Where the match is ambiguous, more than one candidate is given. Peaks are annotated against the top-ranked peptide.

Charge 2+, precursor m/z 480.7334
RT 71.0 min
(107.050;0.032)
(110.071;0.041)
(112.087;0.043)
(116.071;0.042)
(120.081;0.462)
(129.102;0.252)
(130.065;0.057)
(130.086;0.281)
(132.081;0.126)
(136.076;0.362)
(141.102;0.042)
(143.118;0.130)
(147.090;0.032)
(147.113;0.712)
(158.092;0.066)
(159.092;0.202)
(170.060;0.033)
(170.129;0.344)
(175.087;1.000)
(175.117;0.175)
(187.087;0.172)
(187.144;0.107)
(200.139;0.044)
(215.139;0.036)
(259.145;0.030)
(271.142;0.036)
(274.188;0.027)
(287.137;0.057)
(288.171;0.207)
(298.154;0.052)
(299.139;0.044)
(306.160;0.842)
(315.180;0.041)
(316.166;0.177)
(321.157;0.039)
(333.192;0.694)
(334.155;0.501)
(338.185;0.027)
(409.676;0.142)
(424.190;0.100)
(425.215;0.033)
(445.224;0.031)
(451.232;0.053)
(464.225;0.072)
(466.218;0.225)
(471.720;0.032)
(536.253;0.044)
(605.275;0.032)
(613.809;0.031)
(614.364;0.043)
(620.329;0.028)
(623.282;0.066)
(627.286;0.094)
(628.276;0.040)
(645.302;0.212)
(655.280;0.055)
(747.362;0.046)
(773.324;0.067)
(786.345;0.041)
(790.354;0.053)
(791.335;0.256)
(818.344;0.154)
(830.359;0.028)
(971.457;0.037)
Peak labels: none made
Call: no confident match

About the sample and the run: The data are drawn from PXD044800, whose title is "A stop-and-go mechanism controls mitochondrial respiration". This sample is of Saccharomyces cerevisiae origin. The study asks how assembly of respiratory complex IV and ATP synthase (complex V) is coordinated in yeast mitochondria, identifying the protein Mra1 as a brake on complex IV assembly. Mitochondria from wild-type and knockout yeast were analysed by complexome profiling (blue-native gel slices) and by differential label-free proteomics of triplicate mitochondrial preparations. Sample conditions: material: mitochondria. The digesting enzyme was trypsin. Mass spectrometer: Orbitrap Exploris 480.